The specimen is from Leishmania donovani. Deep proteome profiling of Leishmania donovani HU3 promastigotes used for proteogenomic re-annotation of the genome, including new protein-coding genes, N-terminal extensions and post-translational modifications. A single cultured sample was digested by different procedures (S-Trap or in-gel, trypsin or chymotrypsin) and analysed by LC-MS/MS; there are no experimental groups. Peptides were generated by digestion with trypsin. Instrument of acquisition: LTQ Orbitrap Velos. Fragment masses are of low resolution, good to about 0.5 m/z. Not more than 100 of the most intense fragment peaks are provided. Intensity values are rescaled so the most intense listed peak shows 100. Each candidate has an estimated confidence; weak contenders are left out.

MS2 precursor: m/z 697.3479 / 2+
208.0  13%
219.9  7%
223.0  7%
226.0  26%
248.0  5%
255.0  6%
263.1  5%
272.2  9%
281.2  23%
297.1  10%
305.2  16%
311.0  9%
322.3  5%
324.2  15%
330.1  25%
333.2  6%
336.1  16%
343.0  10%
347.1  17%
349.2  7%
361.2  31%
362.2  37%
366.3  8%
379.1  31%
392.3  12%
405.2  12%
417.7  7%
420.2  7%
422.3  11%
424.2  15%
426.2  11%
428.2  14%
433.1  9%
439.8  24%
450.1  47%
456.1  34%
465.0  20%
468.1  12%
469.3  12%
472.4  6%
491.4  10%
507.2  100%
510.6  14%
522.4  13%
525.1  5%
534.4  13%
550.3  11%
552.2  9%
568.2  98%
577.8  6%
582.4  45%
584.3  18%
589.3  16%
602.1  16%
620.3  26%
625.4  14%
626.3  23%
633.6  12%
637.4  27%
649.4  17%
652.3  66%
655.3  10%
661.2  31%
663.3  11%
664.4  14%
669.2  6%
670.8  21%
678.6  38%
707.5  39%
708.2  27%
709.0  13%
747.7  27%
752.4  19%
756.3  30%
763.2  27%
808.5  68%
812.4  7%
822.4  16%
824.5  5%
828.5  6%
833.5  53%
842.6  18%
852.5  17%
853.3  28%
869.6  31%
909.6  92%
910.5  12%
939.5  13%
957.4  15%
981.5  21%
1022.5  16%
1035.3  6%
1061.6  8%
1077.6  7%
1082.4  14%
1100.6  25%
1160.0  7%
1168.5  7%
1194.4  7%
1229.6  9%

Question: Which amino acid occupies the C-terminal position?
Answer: Lysine (K).

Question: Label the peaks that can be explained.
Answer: {"y5+": 507.2, "b6-H2O+": 568.2, "y9+": 909.6, "y8+": 808.5, "y7+": 707.5, "b8-H2O+": 756.3, "y6+": 620.3, "b2+": 226.0, "b12-H2O+": 1100.6, "b10-NH3+": 957.4, "b2-H2O+": 208.0, "y9+ isotope": 910.5, "y13++": 633.6, "b13-H2O+": 1229.6, "b11+": 1061.6, "y12+": 1168.5, "y4+": 420.2, "y3+": 333.2, "b7-H2O+": 669.2}

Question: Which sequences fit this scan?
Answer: QPSTATTSISSGEK (prob. 99%)

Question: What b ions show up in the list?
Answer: b2 and b11.